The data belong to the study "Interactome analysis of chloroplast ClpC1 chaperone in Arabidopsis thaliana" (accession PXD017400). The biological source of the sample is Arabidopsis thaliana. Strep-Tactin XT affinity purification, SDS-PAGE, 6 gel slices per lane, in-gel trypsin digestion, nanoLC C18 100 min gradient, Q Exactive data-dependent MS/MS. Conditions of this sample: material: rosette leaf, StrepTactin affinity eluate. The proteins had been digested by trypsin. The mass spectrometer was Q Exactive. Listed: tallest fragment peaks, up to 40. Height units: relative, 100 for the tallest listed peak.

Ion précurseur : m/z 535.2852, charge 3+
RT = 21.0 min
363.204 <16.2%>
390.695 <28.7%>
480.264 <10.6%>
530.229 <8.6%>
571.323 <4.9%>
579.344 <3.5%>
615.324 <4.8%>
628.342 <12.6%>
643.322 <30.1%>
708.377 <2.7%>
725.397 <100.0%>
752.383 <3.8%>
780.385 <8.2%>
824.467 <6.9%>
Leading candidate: YHASAIHVPGPEVAR
Reliability: 0.90
Lower-ranked matches: n/a
Monoisotopic mass: 1602.8267 Da
Precursor error: +4.4 ppm
Order taken from the database: Y1-I6, P11-R15
Peak annotations:
- y5, 571.323
- y6, 628.342
- y7, 725.397
- y7++, 363.204
- y8, 824.467
- b6, 643.322
- b7, 780.385
- b7++, 390.695
- y7-NH3, 708.377
- a6, 615.324
- a7, 752.383